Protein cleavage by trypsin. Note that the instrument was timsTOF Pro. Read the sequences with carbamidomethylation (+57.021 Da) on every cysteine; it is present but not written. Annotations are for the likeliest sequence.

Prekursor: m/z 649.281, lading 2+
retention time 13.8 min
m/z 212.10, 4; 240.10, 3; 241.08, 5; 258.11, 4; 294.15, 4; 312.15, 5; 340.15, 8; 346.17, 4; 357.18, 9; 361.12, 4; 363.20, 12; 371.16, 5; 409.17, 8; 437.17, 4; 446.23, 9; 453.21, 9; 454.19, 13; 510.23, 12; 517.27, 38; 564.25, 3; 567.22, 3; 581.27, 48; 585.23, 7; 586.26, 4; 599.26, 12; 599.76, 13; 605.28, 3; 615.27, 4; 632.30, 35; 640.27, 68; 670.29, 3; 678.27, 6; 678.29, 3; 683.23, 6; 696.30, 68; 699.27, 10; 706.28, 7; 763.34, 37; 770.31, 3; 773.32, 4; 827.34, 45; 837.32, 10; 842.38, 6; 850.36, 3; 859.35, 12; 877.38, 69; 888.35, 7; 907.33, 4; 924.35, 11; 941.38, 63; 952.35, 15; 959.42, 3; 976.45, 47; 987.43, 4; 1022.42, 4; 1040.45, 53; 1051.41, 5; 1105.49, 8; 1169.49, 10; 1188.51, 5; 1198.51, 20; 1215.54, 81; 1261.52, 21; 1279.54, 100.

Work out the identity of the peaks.
m/z 240.10: b2-H2O
m/z 241.08: b2-NH3
m/z 258.11: b2
m/z 340.15: b3-NH3
m/z 346.17: y3-NH3
m/z 357.18: b3
m/z 361.12: internal-NMD
m/z 363.20: y3
m/z 446.23: y4-CH4SO
m/z 453.21: b4-H2O
m/z 454.19: b4-NH3
m/z 510.23: y4
m/z 517.27: y5-CH4SO
m/z 564.25: y5-NH3
m/z 581.27: y5
m/z 585.23: b5-NH3
m/z 632.30: y6-CH4SO
m/z 640.27: prec-H2O(2+)
m/z 696.30: y6
m/z 699.27: b6-H2O
m/z 763.34: y7-CH4SO
m/z 770.31: b7-H2O
m/z 827.34: y7
m/z 877.38: y8-CH4SO
m/z 924.35: y8-NH3
m/z 941.38: y8
m/z 976.45: y9-CH4SO
m/z 1040.45: y9
m/z 1105.49: y10-CH4SO
m/z 1169.49: y10

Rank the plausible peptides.
QEVNMDAM[Oxidation]STR (confidence 0.99)